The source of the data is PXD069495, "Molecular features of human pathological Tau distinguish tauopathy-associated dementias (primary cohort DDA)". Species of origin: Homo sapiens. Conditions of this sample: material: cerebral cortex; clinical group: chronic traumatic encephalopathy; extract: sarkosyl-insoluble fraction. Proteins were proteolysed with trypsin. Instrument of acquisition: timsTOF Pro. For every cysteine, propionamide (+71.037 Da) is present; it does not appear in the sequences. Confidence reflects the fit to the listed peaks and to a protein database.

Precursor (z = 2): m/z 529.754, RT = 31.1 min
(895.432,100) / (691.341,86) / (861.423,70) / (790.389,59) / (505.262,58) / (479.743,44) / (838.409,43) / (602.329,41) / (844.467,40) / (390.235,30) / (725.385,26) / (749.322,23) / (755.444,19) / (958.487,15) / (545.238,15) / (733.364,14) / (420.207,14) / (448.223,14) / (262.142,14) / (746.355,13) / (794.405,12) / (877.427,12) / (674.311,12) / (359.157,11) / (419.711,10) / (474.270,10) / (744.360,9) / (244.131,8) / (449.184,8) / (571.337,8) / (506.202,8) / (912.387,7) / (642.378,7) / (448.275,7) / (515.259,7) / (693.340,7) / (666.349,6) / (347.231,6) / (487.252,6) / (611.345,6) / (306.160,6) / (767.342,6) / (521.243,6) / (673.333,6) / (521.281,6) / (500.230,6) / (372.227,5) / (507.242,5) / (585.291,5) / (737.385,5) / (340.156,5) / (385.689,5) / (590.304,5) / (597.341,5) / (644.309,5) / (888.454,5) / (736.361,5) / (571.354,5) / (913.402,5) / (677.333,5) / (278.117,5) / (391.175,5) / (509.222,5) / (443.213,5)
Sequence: YGFWDKDK
ID confidence: secure
Mods: none
Elemental formula: C51H67N11O14
Calculated monoisotopic mass: 1057.4869 Da
Explained intensity: 45%
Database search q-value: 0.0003
Protein: Hyaluronan and proteoglycan link protein 1 (HAPLN1, P10915)
Taxon: Homo sapiens
Precursor neutral mass: 1057.493 Da
Residues whose order the peaks leave open: none
Ion assignments:
* 244.131 = y(2)-H2O
* 262.142 = y(2)
* 359.157 = internal-DKD
* 372.227 = y(3)-H2O
* 390.235 = y(3)
* 391.175 = internal-GFW
* 419.711 = y(6)^2
* 448.223 = y(7)^2
* 449.184 = internal-FWD
* 487.252 = y(4)-H2O
* 505.262 = y(4)
* 506.202 = internal-GFWD
* 521.243 = parent-NH3^2
* 545.238 = internal-WDKD
* 673.333 = y(5)-H2O
* 674.311 = y(5)-NH3
* 691.341 = y(5)
* 838.409 = y(6)
* 877.427 = y(7)-H2O
* 895.432 = y(7)
* 912.387 = b(7)